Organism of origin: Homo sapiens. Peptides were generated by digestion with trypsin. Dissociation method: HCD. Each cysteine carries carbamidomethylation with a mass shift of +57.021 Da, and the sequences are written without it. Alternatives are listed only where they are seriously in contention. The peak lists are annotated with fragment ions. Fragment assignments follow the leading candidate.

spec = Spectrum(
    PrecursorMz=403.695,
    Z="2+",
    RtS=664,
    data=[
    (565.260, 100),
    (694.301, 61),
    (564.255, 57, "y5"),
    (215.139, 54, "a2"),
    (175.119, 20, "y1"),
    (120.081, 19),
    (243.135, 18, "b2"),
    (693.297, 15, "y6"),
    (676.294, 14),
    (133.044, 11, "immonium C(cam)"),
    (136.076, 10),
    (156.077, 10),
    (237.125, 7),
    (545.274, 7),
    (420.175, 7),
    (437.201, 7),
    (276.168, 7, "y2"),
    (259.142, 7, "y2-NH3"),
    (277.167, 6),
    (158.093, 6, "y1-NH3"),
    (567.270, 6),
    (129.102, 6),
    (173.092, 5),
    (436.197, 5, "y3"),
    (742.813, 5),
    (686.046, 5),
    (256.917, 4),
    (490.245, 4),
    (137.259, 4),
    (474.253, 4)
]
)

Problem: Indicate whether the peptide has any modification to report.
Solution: The answer is no.

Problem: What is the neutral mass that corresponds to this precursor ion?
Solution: Subtract 1.00728 from the m/z and multiply the result by 2: 805.375 Da.

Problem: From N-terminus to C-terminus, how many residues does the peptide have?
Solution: It contains 7 residues.

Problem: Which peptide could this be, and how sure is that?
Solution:
1. LEGACTR (98%)

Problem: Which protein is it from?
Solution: Protocadherin Fat 4 (FAT4, Q6V0I7), residues 4162 to 4168.

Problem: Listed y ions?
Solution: y1, y2, y3, y5 and y6.